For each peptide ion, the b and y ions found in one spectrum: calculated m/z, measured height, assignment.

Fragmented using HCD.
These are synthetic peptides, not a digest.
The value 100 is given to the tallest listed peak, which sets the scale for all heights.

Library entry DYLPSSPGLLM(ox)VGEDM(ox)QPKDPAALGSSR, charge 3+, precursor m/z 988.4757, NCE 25
-----
279.098|100 b2
1286.623|98 y25 2+
1151.064|95 y22 2+
758.416|63 y8
960.943|25 y18 2+
392.182|25 b3
1017.485|23 y19 2+
837.891|22 y16 2+
1194.580|19 y23 2+
687.346|16 y13 2+
1098.590|15 y11
887.425|15 y17 2+
1238.096|13 y24 2+
1102.538|9 y21 2+
873.442|7 y9
663.298|7 b6
1373.684|6 y13
406.204|6 y4
1074.027|6 y20 2+
549.799|6 y11 2+
744.859|5 y14 2+
489.234|4 b4
1674.775|4 y16
519.289|4 y5
809.380|4 y15 2+
175.119|3 y1
930.457|3 b9
1920.879|3 y18
349.183|2 y3
1279.611|2 b24 2+
-----

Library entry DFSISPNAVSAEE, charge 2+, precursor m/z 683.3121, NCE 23
-----
148.060|100 y1
816.373|42 y8
435.172|37 y4
277.103|34 y2
903.405|31 y9
350.135|27 b3
931.452|25 b9
263.103|21 b2
534.241|20 y5
550.251|20 b5
647.304|16 b6
832.384|15 b8
1218.564|15 b12
463.219|15 b4
348.140|11 y3
1089.521|9 b11
-----

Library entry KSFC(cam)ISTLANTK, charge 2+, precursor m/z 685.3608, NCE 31
-----
734.404|100 y7
1241.620|88 y11
1154.587|60 y10
1007.519|59 y9
248.160|55 y2
847.488|51 y8
1008.518|46 b9
433.241|44 y4
362.203|41 y3
147.113|35 y1
937.481|30 b8
636.317|28 b5
1122.561|25 b10
647.372|24 y6
546.325|22 y5
824.397|21 b7
216.134|19 b2
1223.609|19 b11
363.203|18 b3
523.233|12 b4
723.349|10 b6
612.308|4 b11 2+
-----

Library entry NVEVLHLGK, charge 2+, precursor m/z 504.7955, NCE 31
-----
795.472|100 y7
214.119|36 b2
666.430|28 y6
454.277|21 y4
567.361|21 y5
343.161|15 b3
317.218|13 y3
204.134|11 y2
447.774|7 y8 2+
442.230|4 b4
147.113|4 y1
894.541|4 y8
805.457|4 b7
692.373|3 b6
398.240|1 y7 2+
333.719|1 y6 2+
-----

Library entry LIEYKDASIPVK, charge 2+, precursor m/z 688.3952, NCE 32
-----
343.234|100 y3
227.175|45 b2
147.113|35 y1
1149.615|35 y10
729.414|26 y7
356.218|25 b3
857.509|23 y8
1020.572|22 y9
631.853|20 y11 2+
575.311|14 y10 2+
1033.556|14 b9
920.472|13 b8
614.387|11 y6
246.181|11 y2
510.790|11 y9 2+
762.403|7 b6
456.318|6 y4
429.258|6 y8 2+
833.440|5 b7
519.281|4 b4
543.350|4 y5
647.376|2 b5
1229.678|2 b11
1262.699|1 y11
-----

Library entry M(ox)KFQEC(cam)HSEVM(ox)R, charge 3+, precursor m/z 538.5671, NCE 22
-----
669.782|100 y10 2+
467.697|59 y7 2+
489.202|36 b7 2+
637.297|32 y5
276.136|23 b4 2+
276.138|23 b2
680.307|21 b5
596.248|19 y9 2+
387.682|14 y6 2+
532.218|13 y8 2+
550.265|10 y4
720.291|8 b11 2+
423.206|8 b3
597.239|8 b9 2+
840.338|7 b6
421.223|7 y3
733.829|7 y11 2+
774.356|5 y6
551.265|4 b4
175.119|3 y1
646.774|3 b10 2+
-----

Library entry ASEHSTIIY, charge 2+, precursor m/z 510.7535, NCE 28
-----
726.342|100 b7
182.081|98 y1
839.426|52 b8
295.165|22 y2
613.258|21 b6
512.210|7 b5
425.178|6 b4
363.674|3 b7 2+
420.217|2 b8 2+
159.076|1 b2
408.249|1 y3
-----

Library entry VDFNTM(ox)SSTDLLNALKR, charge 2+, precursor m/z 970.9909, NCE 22
-----
863.943|100 y15 2+
827.546|37 y7
175.119|29 y1
1217.685|23 y11
1114.436|22 b10
790.409|21 y14 2+
921.457|14 y16 2+
303.214|14 y2
601.378|14 y5
1043.621|13 y9
416.298|13 y3
733.388|12 y13 2+
1130.653|10 y10
487.335|9 y4
942.573|9 y8
714.462|9 y6
1364.720|7 y12
1465.768|7 y13
1766.863|6 b16
724.297|5 b6
999.409|4 b9
1454.647|4 b13
1638.768|4 b15
476.214|4 b4
577.262|4 b5
682.864|3 y12 2+
215.103|3 b2
-----

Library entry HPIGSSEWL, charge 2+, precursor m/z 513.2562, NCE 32
-----
708.331|100 b7
132.102|45 y1
235.119|40 b2
894.410|28 b8
318.181|19 y2
579.289|10 b6
492.257|6 b5
348.203|5 b3
-----

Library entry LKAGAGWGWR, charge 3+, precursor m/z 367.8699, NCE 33
-----
418.220|100 y3
175.119|35 y1
361.198|16 y2
604.299|9 y4
661.320|7 y5
789.379|5 y7
860.416|4 y8
498.303|4 b6
242.186|3 b2
732.358|2 y6
209.614|2 y3 2+
181.103|1 y2 2+
370.245|1 b4
313.223|1 b3
494.759|1 y9 2+
441.282|1 b5
221.145|1 b5 2+
302.653|1 y4 2+
-----

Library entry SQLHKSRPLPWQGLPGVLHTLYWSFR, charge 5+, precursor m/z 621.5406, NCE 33
-----
738.393|100 y12 2+
758.413|87 b13 2+
665.873|32 b11 2+
972.494|25 y7
1109.553|24 y8
729.902|22 b12 2+
216.098|17 b2
524.307|15 b9 2+
871.446|14 y6
492.598|13 y12 3+
555.280|13 y8 2+
572.833|12 b10 2+
595.299|12 y4
486.937|12 b12 3+
689.867|11 y11 2+
594.336|10 b5
814.955|10 b14 2+
505.944|9 b13 3+
409.219|9 y3
175.119|8 y1
1222.637|8 y9
823.446|7 y14 2+
466.241|7 b4
444.251|5 b11 3+
1047.606|5 b9
681.368|4 b6
329.182|4 b3
661.356|4 y10 2+
322.187|3 y2
837.469|3 b7
382.224|3 b10 3+
611.822|3 y9 2+
-----

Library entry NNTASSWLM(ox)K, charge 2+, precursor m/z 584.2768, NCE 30
-----
838.413|100 y7
767.376|93 y6
229.093|90 b2
147.113|62 y1
939.460|45 y8
294.148|37 y2
407.232|35 y3
330.141|32 b3
680.344|32 y5
593.312|21 y4
527.255|4 y9 2+
-----

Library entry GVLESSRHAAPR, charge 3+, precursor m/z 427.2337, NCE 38
-----
562.302|100 y10 2+
505.760|90 y9 2+
441.239|79 y8 2+
551.305|28 y5
414.246|25 y4
175.119|24 y1
157.097|23 b2
272.172|16 y2
343.209|14 y3
276.156|12 y5 2+
553.291|8 b11 2+
397.723|8 y7 2+
270.181|3 b3
354.207|3 y6 2+
433.728|2 b8 2+
866.448|1 b8
729.389|1 b7
611.836|1 y11 2+
881.470|1 y8
136.589|1 y2 2+
794.438|1 y7
504.765|1 b10 2+
-----